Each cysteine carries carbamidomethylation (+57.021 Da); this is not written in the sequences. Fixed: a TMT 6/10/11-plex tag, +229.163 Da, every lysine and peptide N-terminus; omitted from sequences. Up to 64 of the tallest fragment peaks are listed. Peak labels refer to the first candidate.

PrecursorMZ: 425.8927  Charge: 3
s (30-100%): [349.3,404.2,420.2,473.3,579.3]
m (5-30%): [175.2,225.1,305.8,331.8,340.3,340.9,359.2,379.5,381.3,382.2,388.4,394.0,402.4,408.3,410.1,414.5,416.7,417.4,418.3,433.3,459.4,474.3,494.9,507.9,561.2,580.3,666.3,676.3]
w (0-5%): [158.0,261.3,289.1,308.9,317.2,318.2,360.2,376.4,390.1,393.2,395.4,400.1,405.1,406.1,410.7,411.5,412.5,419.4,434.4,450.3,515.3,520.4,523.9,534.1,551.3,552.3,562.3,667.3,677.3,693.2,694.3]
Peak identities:
- 175.2: y1 +R
- 359.2: y3 +AL
- 473.3: y4 +N
- 305.8: y5^2 +H
- 579.3: b3 +FSD
- 666.3: b4 +S
- 402.4: b5^2 +H
- 459.4: b6^2 +N
- 349.3: y6^2 or a1
- 420.2: parent-18^3
- 360.2: y3 iso1
- 474.3: y4 iso1
- 580.3: b3 iso1
- 667.3: b4 iso1
Candidate peptides:
- FSDSHNALR 99%
Elemental formula: C52[13C]4H87N16[15N]O17
Monoisotopic mass: 1274.6570 Da
Precursor mass error: -0.6 ppm
Share of listed intensity explained: 50%
Backbone bonds with an ion: 5 of 8
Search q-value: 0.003
Protein's organism: Homo sapiens
Order taken from the database: F1-D3, A7-L8

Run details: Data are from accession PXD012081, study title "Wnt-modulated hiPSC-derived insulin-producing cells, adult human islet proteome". Sample: Homo sapiens. Recorded for this sample: run type: fraction series; material: hiPSC-derived pancreatic endocrine cells and adult pancreatic islets (mixed in TMT pool); extract: basic pH reversed-phase peptide fraction. Digestion was done with trypsin. Fragmentation was carried out by CID, with Orbitrap Fusion as the instrument. Fragments were measured at unit resolution, so match them within 0.5 m/z.